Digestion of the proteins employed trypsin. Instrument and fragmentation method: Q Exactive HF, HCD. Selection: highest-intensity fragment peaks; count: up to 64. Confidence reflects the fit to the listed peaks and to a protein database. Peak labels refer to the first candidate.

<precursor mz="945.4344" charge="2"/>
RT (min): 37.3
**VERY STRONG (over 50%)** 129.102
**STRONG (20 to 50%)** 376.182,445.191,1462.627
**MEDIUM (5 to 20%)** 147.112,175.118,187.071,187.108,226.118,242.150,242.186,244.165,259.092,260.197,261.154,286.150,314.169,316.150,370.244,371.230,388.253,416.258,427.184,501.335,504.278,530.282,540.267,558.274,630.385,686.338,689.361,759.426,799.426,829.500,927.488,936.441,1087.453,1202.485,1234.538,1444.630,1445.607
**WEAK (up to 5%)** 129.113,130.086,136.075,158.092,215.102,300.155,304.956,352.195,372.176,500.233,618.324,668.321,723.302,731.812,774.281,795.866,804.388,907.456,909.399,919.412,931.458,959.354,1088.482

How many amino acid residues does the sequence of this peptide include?
The peptide is 17 residues long.

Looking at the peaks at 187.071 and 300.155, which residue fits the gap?
The spacing of 113.084 matches leucine or isoleucine (L/I), whose residue mass is 113.084.

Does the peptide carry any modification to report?
Yes. Modification(s): deamidation on N14.

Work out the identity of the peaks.
y1+ at 147.11, y3+ at 261.15, y4+ at 376.18, y5+ at 504.28, y6+ at 618.32, y7+ at 689.36, y8+ at 804.39, y9+ at 919.41, y11+ at 1234.54, y13+ at 1462.63, y13++ at 731.81, y14++ at 795.87, b2+ at 187.07, b3+ at 300.16, y1-H2O+ at 129.10, y1-NH3+ at 130.09, y2-NH3+ at 187.11, y13-H2O+ at 1444.63, y13-NH3+ at 1445.61, y13-NH3++ at 723.30, parent-H2O++ at 936.44, internal PMWEDD at 774.28

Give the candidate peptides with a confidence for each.
1. EGIKPMWEDDANKN[+0.9840]GGK [very high]

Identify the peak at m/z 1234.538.
The peak at m/z 1234.538 is the ion y11+, which here means the last 11 residues (WEDDANKNGGK), charge 1+.

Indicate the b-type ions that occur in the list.
b2 and b3.